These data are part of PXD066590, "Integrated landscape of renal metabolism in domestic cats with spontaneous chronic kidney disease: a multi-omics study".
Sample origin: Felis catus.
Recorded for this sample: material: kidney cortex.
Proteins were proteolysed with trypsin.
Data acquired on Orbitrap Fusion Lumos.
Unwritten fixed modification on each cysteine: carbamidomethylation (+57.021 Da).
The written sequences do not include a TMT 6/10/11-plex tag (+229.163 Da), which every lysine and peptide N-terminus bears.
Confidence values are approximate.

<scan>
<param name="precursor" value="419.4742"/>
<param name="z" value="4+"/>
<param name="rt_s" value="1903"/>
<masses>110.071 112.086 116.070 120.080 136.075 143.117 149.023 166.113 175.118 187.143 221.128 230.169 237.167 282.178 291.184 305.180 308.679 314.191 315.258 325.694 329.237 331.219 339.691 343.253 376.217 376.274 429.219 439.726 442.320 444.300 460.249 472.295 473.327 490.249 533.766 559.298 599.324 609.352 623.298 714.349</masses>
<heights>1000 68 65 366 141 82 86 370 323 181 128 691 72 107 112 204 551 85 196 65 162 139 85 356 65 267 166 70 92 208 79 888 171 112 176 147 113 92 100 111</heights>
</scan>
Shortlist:
* IEHSTFDGLDRR [near certain]
Modified residues: only the fixed ones; Elemental formula: C69[13C]4H116N21[15N]O23; Calculated mass: 1673.8688 Da; Mass error: -0.7 ppm; Share of listed intensity explained: 75%; Backbone bonds with an ion: 8 of 11; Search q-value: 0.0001; Protein match: EGF-like domain-containing protein (LRP2, A0ABI8A380); Location: 892-903; Neutral mass: 1673.868 Da; Order taken from the database: F6-D7, G8-D10
Explained peaks: 175.118 (y1), 331.219 (y2), 166.113 (y2++), 308.679 (y5++), 439.726 (y7++), 490.249 (y8++), 533.766 (y9++), 343.253 (b1), 472.295 (b2), 609.352 (b3), 305.180 (b3++), 314.191 (y2-NH3), 429.219 (y3-NH3), 599.324 (y5-NH3), 714.349 (y6-NH3), 339.691 (b4-H2O++), 315.258 (a1), 444.300 (a2), 110.071 (immonium H), 112.086 (immonium R-NH3), 120.080 (immonium F), 230.169 (cleaved tag)